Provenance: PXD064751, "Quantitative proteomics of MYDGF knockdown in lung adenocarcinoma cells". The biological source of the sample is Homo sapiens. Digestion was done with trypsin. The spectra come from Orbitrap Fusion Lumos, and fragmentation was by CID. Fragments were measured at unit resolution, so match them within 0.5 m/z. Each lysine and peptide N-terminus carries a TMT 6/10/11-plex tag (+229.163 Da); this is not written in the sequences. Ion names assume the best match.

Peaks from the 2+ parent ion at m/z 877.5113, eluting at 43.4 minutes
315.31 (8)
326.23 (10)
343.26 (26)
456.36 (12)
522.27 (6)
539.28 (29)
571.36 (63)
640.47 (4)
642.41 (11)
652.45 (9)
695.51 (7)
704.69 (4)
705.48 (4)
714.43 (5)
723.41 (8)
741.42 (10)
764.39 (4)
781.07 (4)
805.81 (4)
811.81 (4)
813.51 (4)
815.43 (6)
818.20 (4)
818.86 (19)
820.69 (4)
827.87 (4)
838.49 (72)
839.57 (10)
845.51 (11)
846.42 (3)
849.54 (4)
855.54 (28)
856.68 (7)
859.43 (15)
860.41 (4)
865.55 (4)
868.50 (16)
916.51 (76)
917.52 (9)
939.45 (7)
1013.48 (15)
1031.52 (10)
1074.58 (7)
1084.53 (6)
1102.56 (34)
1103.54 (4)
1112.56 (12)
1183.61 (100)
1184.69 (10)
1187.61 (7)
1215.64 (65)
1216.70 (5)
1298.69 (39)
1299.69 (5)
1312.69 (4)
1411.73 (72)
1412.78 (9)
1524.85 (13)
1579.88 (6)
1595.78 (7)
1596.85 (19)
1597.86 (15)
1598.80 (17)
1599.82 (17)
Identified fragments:
m/z 315.31: a1
m/z 326.23: y3-NH3
m/z 343.26: b1 or y3
m/z 456.36: b2
m/z 522.27: y5-NH3
m/z 539.28: y5
m/z 571.36: b3
m/z 642.41: b4
m/z 652.45: y6
m/z 723.41: b5-H2O
m/z 741.42: b5
m/z 815.43: y7
m/z 838.49: b6
m/z 839.57: b6 iso1
m/z 868.50: prec-H2O^2+
m/z 916.51: y8
m/z 917.52: y8 iso1
m/z 939.45: b7
m/z 1013.48: y9
m/z 1074.58: a8
m/z 1084.53: b8-H2O
m/z 1102.56: b8
m/z 1103.54: b8 iso1
m/z 1112.56: y10
m/z 1183.61: y11
m/z 1184.69: y11 iso1
m/z 1187.61: a9
m/z 1215.64: b9
m/z 1216.70: b9 iso1
m/z 1298.69: y12
m/z 1299.69: y12 iso1
m/z 1312.69: b10
m/z 1411.73: y13
m/z 1412.78: y13 iso1
m/z 1579.88: b13
Peptide: LLDAVD[Dehydrated]TYIPVPAR
Estimated confidence: 0.85
Could also be: another sequence or form (0.15)
Calculated monoisotopic mass: 1752.9977 Da
Mass error: +5.9 ppm
Bond coverage: 11 of 13
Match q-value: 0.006
Protein match: Elongation factor Tu, mitochondrial (TUFM, P49411)
Protein positions: 242-255
Organism: Homo sapiens